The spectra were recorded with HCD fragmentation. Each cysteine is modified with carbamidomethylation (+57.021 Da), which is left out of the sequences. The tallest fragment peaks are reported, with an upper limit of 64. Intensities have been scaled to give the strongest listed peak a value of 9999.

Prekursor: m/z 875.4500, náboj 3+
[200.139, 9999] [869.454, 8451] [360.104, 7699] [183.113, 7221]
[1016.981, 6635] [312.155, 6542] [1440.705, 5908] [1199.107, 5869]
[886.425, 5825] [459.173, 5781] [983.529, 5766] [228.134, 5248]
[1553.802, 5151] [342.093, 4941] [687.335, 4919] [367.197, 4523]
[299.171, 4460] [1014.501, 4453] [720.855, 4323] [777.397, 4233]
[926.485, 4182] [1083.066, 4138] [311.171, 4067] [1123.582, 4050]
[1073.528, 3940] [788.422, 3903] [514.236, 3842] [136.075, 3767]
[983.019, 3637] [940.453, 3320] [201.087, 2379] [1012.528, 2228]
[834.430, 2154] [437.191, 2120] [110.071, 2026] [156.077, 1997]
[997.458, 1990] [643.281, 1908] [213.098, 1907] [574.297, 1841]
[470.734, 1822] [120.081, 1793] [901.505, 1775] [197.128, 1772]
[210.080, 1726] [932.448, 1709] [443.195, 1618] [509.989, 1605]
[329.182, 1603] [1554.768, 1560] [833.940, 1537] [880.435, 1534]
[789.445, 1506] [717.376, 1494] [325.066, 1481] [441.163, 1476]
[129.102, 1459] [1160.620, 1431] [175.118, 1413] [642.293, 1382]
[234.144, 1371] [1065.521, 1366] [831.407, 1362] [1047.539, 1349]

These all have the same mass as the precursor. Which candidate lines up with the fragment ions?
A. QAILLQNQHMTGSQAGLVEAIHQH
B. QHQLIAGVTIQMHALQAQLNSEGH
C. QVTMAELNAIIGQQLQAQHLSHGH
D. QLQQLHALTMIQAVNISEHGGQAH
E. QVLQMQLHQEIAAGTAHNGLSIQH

C fits best. How many b and y ions does each candidate match? 1 for A, 2 for B, 19 for C, 1 for D and 5 for E.

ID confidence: confident, 99%
Peak labels: immonium H at 110.071 | y1 at 156.077 | a2 at 200.139 | internal AE at 201.087 | y2 at 213.098 | b2 at 228.134 | internal LNA at 299.171 | b3-H2O at 311.171 | b3-NH3 at 312.155 | b3 at 329.182 | y4 at 437.191 | b4-NH3 at 443.195 | b5-NH3 at 514.236 | b6-H2O at 642.293 | b6-NH3 at 643.281 | y6 at 687.335 | y13²⁺ at 720.855 | y14²⁺ at 777.397 | y15²⁺ at 833.940 | y16²⁺ at 869.454 | y8 at 886.425 | y17²⁺ at 926.485 | b9-H2O at 940.453 | y18²⁺ at 983.019 | y18²⁺ isotope at 983.529 | y9-NH3 at 997.458 | y9 at 1014.501 | y19²⁺ at 1047.539 | y20²⁺ at 1083.066 | y22²⁺ at 1199.107 | y13 at 1440.705 | y14 at 1553.802